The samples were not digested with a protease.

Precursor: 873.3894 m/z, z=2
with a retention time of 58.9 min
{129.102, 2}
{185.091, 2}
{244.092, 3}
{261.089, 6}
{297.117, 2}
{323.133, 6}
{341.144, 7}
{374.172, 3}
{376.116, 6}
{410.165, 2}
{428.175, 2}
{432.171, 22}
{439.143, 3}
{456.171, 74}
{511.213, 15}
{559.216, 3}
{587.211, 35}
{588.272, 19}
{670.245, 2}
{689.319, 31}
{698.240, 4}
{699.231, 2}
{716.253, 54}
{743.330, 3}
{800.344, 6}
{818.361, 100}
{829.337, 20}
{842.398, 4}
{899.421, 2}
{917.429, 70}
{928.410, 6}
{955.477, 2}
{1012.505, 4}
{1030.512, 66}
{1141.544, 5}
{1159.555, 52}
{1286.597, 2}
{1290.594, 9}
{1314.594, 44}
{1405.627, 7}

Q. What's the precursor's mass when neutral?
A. Result 1744.764 Da; calc: (m/z − 1.00728) × 2.

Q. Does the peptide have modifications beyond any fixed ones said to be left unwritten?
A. Yes. Mods: cyclisation to pyroglutamate on the N-terminus.

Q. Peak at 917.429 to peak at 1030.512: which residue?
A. The residue mass of leucine or isoleucine (L/I) is 113.084, which matches the gap of 113.083.

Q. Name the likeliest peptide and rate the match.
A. [Gln->pyro-Glu]-QTQDMELVETRPSGDG (confidence 99%)

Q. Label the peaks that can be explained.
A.
  185.09 a2
  244.09 int. QD
  261.09 int. ME
  323.13 b3-H2O
  341.14 b3
  374.17 int. MEL
  376.12 int. DME
  428.18 a4
  432.17 y5
  439.14 b4-NH3
  456.17 b4
  559.22 a5
  587.21 b5
  588.27 y6
  689.32 y7
  698.24 b6-H2O
  699.23 b6-NH3
  716.25 b6
  800.34 y8-H2O
  818.36 y8
  829.34 b7
  899.42 y9-H2O
  917.43 y9
  928.41 b8
  1012.51 y10-H2O
  1030.51 y10
  1141.54 y11-H2O
  1159.56 y11
  1286.60 a11
  1290.59 y12
  1314.59 b11
  1405.63 y13

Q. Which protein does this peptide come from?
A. BOLA class I histocompatibility antigen, alpha chain BL3-6 (P13752), residues 245 to 260 (shared; other genes: 108).